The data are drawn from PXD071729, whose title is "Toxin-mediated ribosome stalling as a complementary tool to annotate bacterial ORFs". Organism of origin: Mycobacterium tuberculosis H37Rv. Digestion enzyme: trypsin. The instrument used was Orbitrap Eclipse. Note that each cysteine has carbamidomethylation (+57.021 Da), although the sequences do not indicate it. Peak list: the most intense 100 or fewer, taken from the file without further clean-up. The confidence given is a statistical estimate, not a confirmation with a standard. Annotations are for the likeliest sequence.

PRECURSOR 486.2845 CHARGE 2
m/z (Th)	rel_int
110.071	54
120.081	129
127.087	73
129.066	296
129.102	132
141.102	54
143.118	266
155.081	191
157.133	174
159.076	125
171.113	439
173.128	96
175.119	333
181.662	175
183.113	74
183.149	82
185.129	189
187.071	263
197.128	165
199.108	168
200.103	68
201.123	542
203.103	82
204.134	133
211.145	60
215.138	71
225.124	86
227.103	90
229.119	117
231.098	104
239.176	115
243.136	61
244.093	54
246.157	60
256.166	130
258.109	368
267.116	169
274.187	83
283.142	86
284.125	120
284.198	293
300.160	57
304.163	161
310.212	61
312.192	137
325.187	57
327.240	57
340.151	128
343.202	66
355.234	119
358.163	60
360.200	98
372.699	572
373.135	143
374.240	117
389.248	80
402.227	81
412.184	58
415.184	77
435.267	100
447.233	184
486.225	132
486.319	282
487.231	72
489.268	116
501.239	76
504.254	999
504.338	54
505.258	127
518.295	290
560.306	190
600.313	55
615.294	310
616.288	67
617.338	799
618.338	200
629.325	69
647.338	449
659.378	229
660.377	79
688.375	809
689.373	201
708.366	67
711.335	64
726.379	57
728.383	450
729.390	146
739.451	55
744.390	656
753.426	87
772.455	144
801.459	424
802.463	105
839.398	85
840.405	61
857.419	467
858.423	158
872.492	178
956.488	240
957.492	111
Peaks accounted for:
y1 +R	175.119
y2 +A	246.157
y4 +GG	360.200
y5 +S	447.233
y6 +G	504.254
y7 +L	617.338
y8 +A	688.375
y9 +L	801.459
y10 +A	872.492
b2 +VA	171.113
b3 +L	284.198
b4 +A	355.234
y7-17	600.313
a2	143.118
a4	327.240
internal ALA	256.166
y6 M+1	505.258
y7 M+1	618.338
y8 M+1	689.373
y9 M+1	802.463
Assignment: VALALGSGGAR
Posterior probability: 99%
Molecular formula: C41H74N14O13; Theoretical neutral mass: 970.5560 Da; Error: -1.6 ppm; Bonds covered: 9 of 10; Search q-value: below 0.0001; Species: Mycobacterium tuberculosis; Neutral mass: 970.554 Da; Order taken from the database: none
Apparently also in the isolation window: DLPEETLR, 2+, precursor 486.75. Ions: b2 229.119, y3 389.248, y4 518.295, y5 647.338, y6 744.390